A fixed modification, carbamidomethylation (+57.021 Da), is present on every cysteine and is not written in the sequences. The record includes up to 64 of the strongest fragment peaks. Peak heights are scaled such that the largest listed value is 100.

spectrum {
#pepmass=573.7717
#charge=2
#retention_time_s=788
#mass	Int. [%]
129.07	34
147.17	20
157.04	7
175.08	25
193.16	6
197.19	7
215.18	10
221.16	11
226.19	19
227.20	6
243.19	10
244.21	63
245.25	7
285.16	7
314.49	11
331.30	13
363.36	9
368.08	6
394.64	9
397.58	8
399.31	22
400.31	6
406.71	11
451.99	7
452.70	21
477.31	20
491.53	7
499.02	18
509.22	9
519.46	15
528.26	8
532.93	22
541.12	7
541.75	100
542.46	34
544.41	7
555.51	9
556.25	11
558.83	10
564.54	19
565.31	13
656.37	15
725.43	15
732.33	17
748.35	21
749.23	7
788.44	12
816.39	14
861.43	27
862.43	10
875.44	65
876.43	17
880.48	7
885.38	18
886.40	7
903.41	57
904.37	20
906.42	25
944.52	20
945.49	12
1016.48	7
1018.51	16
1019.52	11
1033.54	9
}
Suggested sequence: IERPCCSPK
Confidence in the match: 0.99
Could also be: none close
Theoretical neutral mass: 1145.5321 Da | Intensity explained: 38% | Bonds covered: 7 of 8 | Organism: Homo sapiens | Observed mass: 1145.529 Da | Residues whose order the peaks leave open: P4-C5
Annotation:
  875.44 a7
  244.21 y2
  903.41 b7
  129.07 y1-18
  399.31 b3
  748.35 y6
  147.17 y1
  226.19 y2-18
  885.38 b7-18
  656.37 b5
  816.39 b6
  331.30 y3
  243.19 b2
  215.18 a2
  1033.54 y8
  749.23 y6 isotope
  1016.48 y8-17
  400.31 b3 isotope

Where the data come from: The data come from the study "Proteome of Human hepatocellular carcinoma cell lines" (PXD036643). The sample originates from Homo sapiens. Recorded for this sample: run type: fraction series; strain: HCCLM3; material: cultured cells; health: hepatocellular carcinoma; medium: DMEM with 10% fetal bovine serum; extract: whole-cell lysate tryptic peptides, high-pH reversed-phase fractionated; fraction: 2. The proteins had been digested by trypsin. Note that the data were acquired on Q Exactive HF with HCD fragmentation. Fragment tolerance: 0.5 m/z.